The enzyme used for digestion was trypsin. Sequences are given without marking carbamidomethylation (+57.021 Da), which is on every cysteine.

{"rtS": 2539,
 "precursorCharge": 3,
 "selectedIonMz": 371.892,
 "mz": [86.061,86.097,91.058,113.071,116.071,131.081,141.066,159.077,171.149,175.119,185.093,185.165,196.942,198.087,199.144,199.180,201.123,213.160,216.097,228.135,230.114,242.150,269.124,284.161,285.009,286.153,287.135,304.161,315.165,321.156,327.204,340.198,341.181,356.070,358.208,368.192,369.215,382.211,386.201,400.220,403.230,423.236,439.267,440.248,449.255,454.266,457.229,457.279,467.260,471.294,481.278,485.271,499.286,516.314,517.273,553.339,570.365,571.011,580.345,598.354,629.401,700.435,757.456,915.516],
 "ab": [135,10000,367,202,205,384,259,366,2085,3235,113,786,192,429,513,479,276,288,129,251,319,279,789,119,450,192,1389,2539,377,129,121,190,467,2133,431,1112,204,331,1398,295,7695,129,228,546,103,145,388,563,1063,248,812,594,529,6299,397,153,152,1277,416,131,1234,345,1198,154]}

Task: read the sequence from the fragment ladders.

For precursor m/z 371.892 and charge 3+: neutral mass 1112.654 Da.

Beginning at water plus a proton (19.018), read the y ions from the C-terminus:
y1 175.119: +156.101 = R
y2 304.161: +129.042 = E
y3 403.230: +99.069 = V
y4 516.314: +113.084 = L/I
y5 629.401: +113.087 = L/I
y6 700.435: +71.034 = A
y7 757.456: +57.021 = G
y9 915.516: +158.060 = a gap consistent with A + S, or G + T
Remaining mass between the last y ion and MH+: 198.15 = tentatively V + V

Series: b; read from: N-terminus; start: a proton (1.007):
b2 199.144: +198.137 = tentatively V + V
b(n) 485.271: +286.127 = an open gap
b(n) 598.354: +113.083 = L/I

Result: [198.137][158.060]GALLVER, incomplete where a mass is shown. L is written for L/I.

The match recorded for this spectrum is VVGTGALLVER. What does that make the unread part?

198.137 = VV (calculated 198.137)
158.060 = GT (calculated 158.069)
Its calculated mass is 1112.655 Da, and the precursor gives 1112.654.

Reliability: 0.99
Marked peaks:
ion	m/z
immonium L/I	86.097
internal GT-CO	131.081
internal GT-H2O	141.066
internal GT	159.077
a2+	171.149
y1+	175.119
internal LV-CO	185.165
internal GTG-H2O	198.087
b2+	199.144
internal LV	213.160
internal GTG	216.097
internal TGA	230.114
internal GAL	242.150
y2-H2O+	286.153
y2-NH3+	287.135
y2+	304.161
internal VGTG	315.165
y3-NH3+	386.201
y3+	403.230
a6+	457.279
b6-H2O+	467.260
b6+	485.271
y4-NH3+	499.286
y4+	516.314
a7+	570.365
b7-H2O+	580.345
b7+	598.354
y5+	629.401
y6+	700.435
y7+	757.456
y9+	915.516